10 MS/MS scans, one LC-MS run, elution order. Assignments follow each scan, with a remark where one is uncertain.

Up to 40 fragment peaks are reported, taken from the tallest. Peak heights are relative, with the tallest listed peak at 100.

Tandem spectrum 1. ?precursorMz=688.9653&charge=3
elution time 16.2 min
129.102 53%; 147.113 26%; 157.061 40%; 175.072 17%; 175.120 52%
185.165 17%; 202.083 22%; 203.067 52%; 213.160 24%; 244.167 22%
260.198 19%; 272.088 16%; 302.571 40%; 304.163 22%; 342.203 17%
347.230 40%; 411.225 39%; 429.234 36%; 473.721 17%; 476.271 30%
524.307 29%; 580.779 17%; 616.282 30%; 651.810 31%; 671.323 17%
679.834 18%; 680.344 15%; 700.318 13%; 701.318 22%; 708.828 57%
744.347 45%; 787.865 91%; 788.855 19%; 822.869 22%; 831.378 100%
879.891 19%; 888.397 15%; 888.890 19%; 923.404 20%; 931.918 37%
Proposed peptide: SDSNSSANAAVDENRNEER
Conf.: 99%
Mods: none
Backbone bonds with an ion: 11 of 18
Measured neutral mass: 2063.874 Da
Ions assigned: 831.378 [y15^2]; 787.865 [y14^2]; 708.828 [y12^2]; 175.120 [y1]; 203.067 [b2]; 744.347 [y13^2]; 931.918 [y17^2]; 651.810 [y11^2]; 616.282 [y10^2]; 202.083 [int. SN]; 304.163 [y2]; 822.869 [y15-17^2]; 923.404 [y17-17^2]; 879.891 [y16-17^2]; 175.072 [a2]; 473.721 [y7^2]; 272.088 [b3-18]; 888.397 [y16^2]; 700.318 [y12-17^2]

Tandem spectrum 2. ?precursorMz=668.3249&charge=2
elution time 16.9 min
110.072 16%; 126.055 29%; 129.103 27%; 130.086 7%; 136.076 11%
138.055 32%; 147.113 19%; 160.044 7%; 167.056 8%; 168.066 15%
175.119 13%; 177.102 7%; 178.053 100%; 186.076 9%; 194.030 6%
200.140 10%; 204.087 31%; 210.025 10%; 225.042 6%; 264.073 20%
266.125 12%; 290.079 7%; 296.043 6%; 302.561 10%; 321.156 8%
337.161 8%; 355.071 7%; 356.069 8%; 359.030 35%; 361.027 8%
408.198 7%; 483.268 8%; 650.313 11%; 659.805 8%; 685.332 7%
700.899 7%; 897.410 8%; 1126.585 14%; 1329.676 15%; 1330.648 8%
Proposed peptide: AGHAAYGQGVNYK
Conf.: 80%
Close rivals: something unlisted, 20%
Measured neutral mass: 1334.635 Da
Ions assigned: 129.103 [y1-18]; 147.113 [y1]; 110.072 [H immonium]; 266.125 [b3]; 136.076 [Y immonium]; 337.161 [b4]; 659.805 [precursor-17^2]; 130.086 [y1-17]; 408.198 [b5]

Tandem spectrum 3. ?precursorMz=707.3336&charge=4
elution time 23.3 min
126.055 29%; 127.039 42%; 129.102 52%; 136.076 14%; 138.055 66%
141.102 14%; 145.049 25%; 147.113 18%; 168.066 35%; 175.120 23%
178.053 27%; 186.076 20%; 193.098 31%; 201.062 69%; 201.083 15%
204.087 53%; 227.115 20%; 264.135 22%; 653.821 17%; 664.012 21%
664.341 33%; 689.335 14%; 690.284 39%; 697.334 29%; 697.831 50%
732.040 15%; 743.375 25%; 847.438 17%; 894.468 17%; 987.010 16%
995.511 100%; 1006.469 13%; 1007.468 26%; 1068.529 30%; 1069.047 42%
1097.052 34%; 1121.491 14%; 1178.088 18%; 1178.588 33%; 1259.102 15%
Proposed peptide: not identified
Measured neutral mass: 2825.305 Da

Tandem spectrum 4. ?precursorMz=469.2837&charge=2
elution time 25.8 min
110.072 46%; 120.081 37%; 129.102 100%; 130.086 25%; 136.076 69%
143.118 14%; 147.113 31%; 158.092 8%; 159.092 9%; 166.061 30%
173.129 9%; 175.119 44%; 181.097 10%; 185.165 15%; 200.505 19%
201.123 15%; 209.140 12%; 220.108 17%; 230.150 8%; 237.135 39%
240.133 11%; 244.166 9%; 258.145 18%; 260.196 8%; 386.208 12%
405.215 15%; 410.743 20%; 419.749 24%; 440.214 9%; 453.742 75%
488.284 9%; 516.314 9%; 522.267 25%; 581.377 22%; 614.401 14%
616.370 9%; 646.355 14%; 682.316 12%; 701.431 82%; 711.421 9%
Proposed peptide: VHSINVLR
Conf.: 85%
Close rivals: something unlisted, 15%
Mods: none
Backbone bonds with an ion: 4 of 7
Measured neutral mass: 936.553 Da
Ions assigned: 701.431 [y6]; 110.072 [H immonium]; 175.119 [y1]; 237.135 [b2]; 419.749 [y7^2]; 410.743 [y7-18^2]; 614.401 [y5]; 209.140 [a2]; 158.092 [y1-17]

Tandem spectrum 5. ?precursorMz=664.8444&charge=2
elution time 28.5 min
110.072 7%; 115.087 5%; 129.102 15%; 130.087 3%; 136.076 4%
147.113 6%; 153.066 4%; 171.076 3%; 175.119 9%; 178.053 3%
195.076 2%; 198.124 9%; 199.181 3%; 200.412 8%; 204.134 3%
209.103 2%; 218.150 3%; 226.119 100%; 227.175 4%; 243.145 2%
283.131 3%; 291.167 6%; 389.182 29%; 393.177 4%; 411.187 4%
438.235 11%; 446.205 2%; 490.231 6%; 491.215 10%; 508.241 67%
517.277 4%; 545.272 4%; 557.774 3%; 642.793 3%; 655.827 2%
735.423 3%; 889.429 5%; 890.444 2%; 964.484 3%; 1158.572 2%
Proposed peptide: none found
Measured neutral mass: 1327.674 Da

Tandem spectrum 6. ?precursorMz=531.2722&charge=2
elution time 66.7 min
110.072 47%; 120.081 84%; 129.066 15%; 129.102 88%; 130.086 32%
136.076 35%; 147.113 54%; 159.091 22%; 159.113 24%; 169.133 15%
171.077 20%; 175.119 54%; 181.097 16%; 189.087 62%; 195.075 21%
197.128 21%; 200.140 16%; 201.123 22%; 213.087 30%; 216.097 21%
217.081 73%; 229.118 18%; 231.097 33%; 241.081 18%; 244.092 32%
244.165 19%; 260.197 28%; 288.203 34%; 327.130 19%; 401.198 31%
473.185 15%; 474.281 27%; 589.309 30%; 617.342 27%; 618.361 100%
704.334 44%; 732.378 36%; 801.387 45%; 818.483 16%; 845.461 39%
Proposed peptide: SEIDLEDIK
Conf.: 90%
Mods: none
Backbone bonds with an ion: 4 of 8
Measured neutral mass: 1060.530 Da
Ions assigned: 129.102 [y1-18]; 217.081 [b2]; 189.087 [a2]; 147.113 [y1]; 845.461 [y7]; 732.378 [y6]; 130.086 [y1-17]; 260.197 [y2]; 473.185 [int. DLED]
Looks chimeric with: EEPDDWLR [z=2] - 175.119 [y1]; 288.203 [y2]; 474.281 [y3]; 589.309 [y4]; 704.334 [y5]; 801.387 [y6]

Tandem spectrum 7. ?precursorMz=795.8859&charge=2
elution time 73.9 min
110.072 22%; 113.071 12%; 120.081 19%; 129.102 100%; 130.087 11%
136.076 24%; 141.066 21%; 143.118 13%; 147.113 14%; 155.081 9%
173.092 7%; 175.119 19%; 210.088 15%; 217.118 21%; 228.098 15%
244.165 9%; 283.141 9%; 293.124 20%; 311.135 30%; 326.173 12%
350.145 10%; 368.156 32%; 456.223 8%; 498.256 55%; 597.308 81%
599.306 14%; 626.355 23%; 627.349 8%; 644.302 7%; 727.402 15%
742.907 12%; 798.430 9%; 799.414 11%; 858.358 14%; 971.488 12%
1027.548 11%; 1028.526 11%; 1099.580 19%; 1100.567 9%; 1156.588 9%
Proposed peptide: unassigned
Measured neutral mass: 1589.757 Da

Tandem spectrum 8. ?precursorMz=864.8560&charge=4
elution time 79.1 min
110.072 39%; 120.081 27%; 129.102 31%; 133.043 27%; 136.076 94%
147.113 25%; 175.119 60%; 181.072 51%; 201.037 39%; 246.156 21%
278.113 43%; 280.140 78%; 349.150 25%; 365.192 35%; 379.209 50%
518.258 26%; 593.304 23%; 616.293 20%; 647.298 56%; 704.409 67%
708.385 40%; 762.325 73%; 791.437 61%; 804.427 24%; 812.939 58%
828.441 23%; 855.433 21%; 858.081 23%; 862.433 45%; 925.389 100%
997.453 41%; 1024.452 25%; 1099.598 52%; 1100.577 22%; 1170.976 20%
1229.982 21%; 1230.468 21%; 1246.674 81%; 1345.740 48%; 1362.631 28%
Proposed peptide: no confident match
Measured neutral mass: 3455.395 Da

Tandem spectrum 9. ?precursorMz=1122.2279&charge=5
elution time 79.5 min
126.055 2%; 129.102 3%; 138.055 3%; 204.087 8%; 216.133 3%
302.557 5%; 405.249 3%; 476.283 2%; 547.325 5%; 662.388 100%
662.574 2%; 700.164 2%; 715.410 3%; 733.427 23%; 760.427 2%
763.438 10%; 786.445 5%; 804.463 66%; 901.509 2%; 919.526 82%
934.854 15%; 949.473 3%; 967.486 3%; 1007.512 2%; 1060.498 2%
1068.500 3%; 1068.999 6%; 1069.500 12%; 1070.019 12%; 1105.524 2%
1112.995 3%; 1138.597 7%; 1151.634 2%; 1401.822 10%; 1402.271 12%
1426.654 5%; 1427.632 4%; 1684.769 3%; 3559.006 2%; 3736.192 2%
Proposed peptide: unidentified
Measured neutral mass: 5606.103 Da

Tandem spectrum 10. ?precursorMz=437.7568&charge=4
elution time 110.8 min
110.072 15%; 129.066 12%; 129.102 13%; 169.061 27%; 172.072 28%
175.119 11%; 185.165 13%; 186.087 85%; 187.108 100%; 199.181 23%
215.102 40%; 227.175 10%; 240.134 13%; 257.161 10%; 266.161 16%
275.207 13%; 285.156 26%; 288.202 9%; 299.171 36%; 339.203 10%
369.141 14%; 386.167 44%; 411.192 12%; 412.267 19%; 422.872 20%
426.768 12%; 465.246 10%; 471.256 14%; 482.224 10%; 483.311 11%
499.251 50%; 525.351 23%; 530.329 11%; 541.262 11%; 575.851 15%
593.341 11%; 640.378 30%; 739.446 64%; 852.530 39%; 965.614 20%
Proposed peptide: no peptide assigned
Measured neutral mass: 1746.998 Da

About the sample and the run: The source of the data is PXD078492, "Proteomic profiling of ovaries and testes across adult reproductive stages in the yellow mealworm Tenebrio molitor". Origin (species): Tenebrio molitor. Recorded for this sample: material: ovary; time: 1 days post-eclosion. Digestion of the proteins employed trypsin. Instrument used: Q Exactive HF. Fragmentation used: HCD.